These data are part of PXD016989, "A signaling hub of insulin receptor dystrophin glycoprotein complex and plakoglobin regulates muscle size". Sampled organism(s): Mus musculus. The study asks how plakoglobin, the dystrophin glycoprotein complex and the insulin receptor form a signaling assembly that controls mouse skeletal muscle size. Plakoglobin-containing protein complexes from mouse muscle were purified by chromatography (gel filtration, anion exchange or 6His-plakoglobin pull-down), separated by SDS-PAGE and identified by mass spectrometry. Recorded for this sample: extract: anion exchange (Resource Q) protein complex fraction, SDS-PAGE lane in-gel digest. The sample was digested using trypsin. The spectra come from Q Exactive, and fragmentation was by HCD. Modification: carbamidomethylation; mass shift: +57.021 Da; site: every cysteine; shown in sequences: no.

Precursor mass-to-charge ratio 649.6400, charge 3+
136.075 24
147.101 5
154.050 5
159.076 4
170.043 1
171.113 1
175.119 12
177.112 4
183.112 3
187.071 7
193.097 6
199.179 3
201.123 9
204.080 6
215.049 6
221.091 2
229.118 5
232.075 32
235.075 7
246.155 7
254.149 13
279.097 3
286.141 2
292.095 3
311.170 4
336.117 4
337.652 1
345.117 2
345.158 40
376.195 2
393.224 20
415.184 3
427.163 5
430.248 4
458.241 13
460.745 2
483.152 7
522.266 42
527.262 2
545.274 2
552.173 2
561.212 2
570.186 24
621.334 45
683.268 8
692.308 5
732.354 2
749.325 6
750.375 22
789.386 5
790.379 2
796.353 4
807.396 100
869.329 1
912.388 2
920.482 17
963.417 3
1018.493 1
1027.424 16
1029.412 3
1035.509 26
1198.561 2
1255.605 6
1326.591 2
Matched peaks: 175.119 -> y1+; 246.155 -> y2+; 393.224 -> y3+; 522.266 -> y4+; 621.334 -> y5+; 311.170 -> y5++; 750.375 -> y6+; 807.396 -> y7+; 920.482 -> y8+; 460.745 -> y8++; 1035.509 -> y9+; 1198.561 -> y10+; 232.075 -> b2+; 345.158 -> b3+; 458.241 -> b4+; 545.274 -> b5+; 692.308 -> b6+; 749.325 -> b7+; 912.388 -> b8+; 1027.424 -> b9+; 376.195 -> y3-NH3+; 789.386 -> y7-H2O+; 790.379 -> y7-NH3+; 527.262 -> b5-H2O+; 963.417 -> b9-CH4SO+; 204.080 -> a2+; 430.248 -> a4+; 159.076 -> internal-GE-CO; 171.113 -> internal-LG; 183.112 -> internal-IS-H2O; 187.071 -> internal-GE; 193.097 -> internal-GY-CO; 201.123 -> internal-IS; 221.091 -> internal-GY; 229.118 -> internal-DL; 235.075 -> internal-SM(ox); 279.097 -> internal-YD; 286.141 -> internal-DLG; 292.095 -> internal-SM(ox)G; 336.117 -> internal-GYD; 415.184 -> internal-DLGE; 483.152 -> internal-M(ox)GYD; 136.075 -> Y immonium
Call: ACLISM(ox)GYDLGEVEFAR
Estimated confidence: very high
Cleavages seen: 15 of 16 | From protein: Alpha-actinin-3 (Actn3, O88990) | Protein's organism: Mus musculus | Observed mass: 1945.898 Da